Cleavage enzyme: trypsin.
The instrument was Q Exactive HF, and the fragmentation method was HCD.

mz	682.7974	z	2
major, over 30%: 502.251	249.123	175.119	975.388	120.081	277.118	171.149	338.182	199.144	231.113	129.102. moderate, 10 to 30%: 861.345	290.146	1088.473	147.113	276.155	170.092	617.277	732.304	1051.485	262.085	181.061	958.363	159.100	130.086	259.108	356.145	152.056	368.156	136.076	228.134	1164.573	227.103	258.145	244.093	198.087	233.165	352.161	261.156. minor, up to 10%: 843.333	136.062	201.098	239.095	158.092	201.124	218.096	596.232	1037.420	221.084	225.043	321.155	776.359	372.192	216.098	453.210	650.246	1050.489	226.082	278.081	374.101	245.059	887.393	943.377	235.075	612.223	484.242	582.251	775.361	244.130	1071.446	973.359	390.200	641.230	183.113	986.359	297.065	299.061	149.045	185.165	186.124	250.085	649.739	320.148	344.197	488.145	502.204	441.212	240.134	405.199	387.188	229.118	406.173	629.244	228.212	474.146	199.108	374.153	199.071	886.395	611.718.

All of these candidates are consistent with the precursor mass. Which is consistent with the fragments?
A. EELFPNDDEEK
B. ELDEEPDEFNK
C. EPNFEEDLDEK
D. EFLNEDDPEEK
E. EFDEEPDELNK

Answer: D
Matched ions (b and y): 3 for A, 2 for B, 3 for C, 11 for D and 4 for E.

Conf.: 99%
Matched peaks:
m/z 120.081: imm. F
m/z 129.102: y1-H2O
m/z 130.086: y1-NH3
m/z 147.113: y1
m/z 199.108: PE-CO internal
m/z 216.098: NE-CO internal
m/z 226.082: NE-H2O internal
m/z 227.103: PE internal
m/z 228.134: LN internal
m/z 244.093: NE internal
m/z 249.123: a2
m/z 258.145: y2-H2O
m/z 259.108: b2-H2O
m/z 276.155: y2
m/z 277.118: b2
m/z 356.145: PEE internal
m/z 372.192: b3-H2O
m/z 387.188: y3-H2O
m/z 390.200: b3
m/z 405.199: y3
m/z 474.146: NEDD internal
m/z 484.242: y4-H2O
m/z 502.251: y4
m/z 617.277: y5
m/z 732.304: y6
m/z 843.333: y7-H2O
m/z 861.345: y7
m/z 958.363: y8-NH3
m/z 975.388: y8
m/z 1088.473: y9